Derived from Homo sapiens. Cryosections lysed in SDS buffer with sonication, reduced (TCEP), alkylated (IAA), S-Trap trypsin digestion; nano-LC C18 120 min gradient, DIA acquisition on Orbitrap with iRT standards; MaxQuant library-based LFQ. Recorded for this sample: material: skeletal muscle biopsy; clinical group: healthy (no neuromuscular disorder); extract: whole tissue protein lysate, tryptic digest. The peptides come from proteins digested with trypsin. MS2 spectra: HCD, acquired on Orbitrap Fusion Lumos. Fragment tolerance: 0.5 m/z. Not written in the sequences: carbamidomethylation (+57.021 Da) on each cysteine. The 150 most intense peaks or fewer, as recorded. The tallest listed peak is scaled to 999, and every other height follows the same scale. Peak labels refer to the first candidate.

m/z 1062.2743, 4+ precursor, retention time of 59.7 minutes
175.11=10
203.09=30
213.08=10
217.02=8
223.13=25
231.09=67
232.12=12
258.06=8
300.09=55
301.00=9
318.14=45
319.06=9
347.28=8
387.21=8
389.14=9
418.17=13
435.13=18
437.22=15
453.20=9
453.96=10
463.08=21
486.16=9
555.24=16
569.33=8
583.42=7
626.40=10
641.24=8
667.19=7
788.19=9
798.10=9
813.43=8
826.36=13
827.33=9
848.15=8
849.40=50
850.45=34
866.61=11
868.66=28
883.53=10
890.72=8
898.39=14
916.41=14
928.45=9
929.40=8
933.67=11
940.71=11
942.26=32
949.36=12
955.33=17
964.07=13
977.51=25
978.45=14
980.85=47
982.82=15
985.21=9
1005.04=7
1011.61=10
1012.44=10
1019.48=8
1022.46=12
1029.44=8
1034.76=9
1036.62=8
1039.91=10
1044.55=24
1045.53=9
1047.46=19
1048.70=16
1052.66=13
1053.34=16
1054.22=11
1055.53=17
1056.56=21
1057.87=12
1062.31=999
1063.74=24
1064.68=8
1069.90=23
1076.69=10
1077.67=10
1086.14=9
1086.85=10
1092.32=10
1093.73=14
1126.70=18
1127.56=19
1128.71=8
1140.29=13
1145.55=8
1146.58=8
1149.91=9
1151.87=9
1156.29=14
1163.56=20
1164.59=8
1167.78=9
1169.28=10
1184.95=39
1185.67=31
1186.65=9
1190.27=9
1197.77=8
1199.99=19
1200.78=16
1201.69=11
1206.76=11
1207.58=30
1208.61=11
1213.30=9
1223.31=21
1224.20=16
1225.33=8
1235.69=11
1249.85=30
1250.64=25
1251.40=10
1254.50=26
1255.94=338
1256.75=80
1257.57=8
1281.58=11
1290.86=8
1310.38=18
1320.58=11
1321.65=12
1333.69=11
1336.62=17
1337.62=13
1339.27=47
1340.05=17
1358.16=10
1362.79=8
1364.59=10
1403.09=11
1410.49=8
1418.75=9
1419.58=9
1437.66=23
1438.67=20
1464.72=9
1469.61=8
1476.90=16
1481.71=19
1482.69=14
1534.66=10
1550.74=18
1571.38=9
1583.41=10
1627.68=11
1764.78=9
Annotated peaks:
mz,ion
1255.94,y35 3+
231.09,b2
300.09,b3-H2O
849.40,b8-H2O
1339.27,y37 3+
318.14,b3
850.45,b8-H2O M+1
1207.58,b33 3+
203.09,a2
1249.85,y35-H2O 3+
1481.71,y14
555.24,y5
1482.69,y14 M+1
418.17,y4
626.40,y6
883.53,y9
347.28,y3
Call: TESYPDSSTLVIDIAERDDSGVYHINLKNEAGEAHASIK as its M+1 isotope, probability 75%; alternatively TESYPDSSTLVIDIAERDDSGVYHIN(deam)LKNEAGEAHASIK, probability 5%
Protein: Myosin-binding protein C, slow-type (MYBPC1, Q00872); Location: 575-613